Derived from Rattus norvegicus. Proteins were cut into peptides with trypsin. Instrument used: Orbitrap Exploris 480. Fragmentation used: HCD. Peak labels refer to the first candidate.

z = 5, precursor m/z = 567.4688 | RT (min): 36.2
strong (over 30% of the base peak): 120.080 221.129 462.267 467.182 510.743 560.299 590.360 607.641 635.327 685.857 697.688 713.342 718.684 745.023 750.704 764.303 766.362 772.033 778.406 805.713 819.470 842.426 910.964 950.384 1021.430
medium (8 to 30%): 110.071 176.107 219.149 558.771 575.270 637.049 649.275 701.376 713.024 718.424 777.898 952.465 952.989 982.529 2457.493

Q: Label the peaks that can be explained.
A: y4 = 462.267, y5 +K = 590.360, y6 +Q = 718.424, y7 +T = 819.470, y8 +Y = 982.529, y9++ +H = 560.299, y11++ +HN = 685.857, y13++ +AL = 777.898, y14++ +E = 842.426, y15++ +H = 910.964, y15+++ = 607.641, y18+++ +SVM[Oxidation] = 718.684, y19+++ +C[Carbamidomethyl] = 772.033, y20+++ +T = 805.713, Imm-H = 110.071, Imm-F = 120.080, y13++ 13C = 778.406

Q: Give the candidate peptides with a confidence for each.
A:
1. GDVFTC[Carbamidomethyl]SVM[Oxidation]HEALHNHYTQKSISR (prob. 0.99)

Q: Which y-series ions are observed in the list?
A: y4, y5, y6, y7, y8, y9, y11, y13, y14, y15, y18, y19 and y20.

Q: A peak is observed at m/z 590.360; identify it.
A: That's y5 at m/z 590.360, in other words the last 5 residues (KSISR), charge 1+.

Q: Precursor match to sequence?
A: Since the calculated m/z is 567.4687, the error works out to +0.2 ppm.

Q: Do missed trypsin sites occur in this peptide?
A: 1 in total, after K20.